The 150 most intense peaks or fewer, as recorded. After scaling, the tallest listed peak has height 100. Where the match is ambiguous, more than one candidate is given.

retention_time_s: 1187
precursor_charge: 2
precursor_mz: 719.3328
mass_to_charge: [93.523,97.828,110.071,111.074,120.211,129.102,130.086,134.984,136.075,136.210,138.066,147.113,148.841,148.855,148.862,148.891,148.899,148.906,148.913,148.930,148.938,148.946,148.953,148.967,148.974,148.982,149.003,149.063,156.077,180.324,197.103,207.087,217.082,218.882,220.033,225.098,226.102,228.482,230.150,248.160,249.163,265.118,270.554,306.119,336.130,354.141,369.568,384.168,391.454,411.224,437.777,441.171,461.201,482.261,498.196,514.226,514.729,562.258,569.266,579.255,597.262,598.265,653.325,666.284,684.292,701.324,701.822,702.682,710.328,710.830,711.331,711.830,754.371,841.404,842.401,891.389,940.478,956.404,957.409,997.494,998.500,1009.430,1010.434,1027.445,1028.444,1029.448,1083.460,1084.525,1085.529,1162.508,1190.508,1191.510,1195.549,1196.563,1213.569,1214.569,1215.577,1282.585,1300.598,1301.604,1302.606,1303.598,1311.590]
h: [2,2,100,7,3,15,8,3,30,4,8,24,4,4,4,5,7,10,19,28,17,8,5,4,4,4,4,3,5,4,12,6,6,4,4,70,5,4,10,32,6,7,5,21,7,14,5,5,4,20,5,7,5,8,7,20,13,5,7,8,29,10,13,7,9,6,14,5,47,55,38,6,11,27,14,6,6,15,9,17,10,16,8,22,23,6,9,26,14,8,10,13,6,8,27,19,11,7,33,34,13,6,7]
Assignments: y1 +K at 147.113, y2 +T at 248.160, y3 +Y at 411.224, y4 +A at 482.261, y6 +GN at 653.325, y7 +T at 754.371, y8 +S at 841.404, y9 +V at 940.478, y10 +G at 997.494, y11 +S at 1084.525, y12 +E at 1213.569, y13 +S at 1300.598, b2 +HS at 225.098, b3 +E at 354.141, b4 +S at 441.171, b5 +G at 498.196, b6 +V at 597.262, b7 +S at 684.292, b10 +TGN at 956.404, b11 +A at 1027.445, b11^2 at 514.226, b12 +Y at 1190.508, y1-18 at 129.102, y1-17 at 130.086, y2-18 at 230.150, y12-18 at 1195.549, y13-18 at 1282.585, b2-18 at 207.087, b3-18 at 336.130, b6-18 at 579.255, b7-18 at 666.284, b8-18^2 at 384.168, b11-18 at 1009.430, a2 at 197.103, a6 at 569.266, a12 at 1162.508, precursor-18^2 at 710.328, int(SE) at 217.082, int(YT) at 265.118, immonium H at 110.071, immonium Y at 136.075, immonium H+i at 111.074, b2+i at 226.102, y2+i at 249.163, b11^2+i at 514.729, b6+i at 598.265, precursor-18^2+i at 710.830, precursor-18^2+2i at 711.331, precursor-18^2+3i at 711.830, y8+i at 842.401, b10+i at 957.409, y10+i at 998.500, b11-18+i at 1010.434, b11+i at 1028.444, b11+2i at 1029.448, y11+i at 1085.529, b12+i at 1191.510, y12-18+i at 1196.563, y12+i at 1214.569, y12+2i at 1215.577, y13+i at 1301.604, y13+2i at 1302.606, y13+3i at 1303.598
Candidates, best first:
1. HSESGVSTGNAYTK	99%
Molecular formula: C59H92N18O24 | Calculated monoisotopic mass: 1436.6532 Da | Cleavages seen: 12 of 13 | Protein match: Por secretion system protein (CUB97_06895, A0A2M8M9V8) | Organism: Prevotella intermedia | Residues whose order the peaks leave open: G9-N10

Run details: The sample comes from Prevotella intermedia ATCC 25611 = DSM 20706. Conditions of this sample: strain: ATCC 25611. Enzyme used for proteolysis: trypsin. The experiment used Orbitrap Fusion Lumos as its mass spectrometer.